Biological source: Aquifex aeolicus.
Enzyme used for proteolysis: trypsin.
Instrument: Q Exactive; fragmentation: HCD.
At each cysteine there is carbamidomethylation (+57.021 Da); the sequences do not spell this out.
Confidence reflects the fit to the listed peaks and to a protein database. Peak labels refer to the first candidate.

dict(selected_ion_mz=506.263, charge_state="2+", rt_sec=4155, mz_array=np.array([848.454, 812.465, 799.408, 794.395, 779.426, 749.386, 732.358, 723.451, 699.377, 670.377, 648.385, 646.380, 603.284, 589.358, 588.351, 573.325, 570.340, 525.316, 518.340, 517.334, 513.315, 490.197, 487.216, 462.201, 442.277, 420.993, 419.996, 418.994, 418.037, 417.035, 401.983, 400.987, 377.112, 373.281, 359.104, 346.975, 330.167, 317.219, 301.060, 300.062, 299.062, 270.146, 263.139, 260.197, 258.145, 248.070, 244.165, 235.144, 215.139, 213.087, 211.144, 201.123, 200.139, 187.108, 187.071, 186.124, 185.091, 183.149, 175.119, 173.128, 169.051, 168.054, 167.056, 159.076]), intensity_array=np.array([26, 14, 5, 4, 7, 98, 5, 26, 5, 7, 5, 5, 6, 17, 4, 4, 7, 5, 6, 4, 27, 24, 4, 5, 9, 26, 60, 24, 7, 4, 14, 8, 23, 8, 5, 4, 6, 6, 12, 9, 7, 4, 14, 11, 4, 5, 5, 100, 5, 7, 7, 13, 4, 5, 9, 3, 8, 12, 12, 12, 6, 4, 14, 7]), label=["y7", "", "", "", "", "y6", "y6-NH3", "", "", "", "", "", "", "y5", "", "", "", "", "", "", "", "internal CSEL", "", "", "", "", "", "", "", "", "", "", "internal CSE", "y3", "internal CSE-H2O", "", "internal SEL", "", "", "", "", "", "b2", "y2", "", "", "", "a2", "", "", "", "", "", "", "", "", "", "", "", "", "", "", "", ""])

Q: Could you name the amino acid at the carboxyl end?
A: Lysine [K].

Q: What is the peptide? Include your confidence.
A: YVCSELLK
How sure: high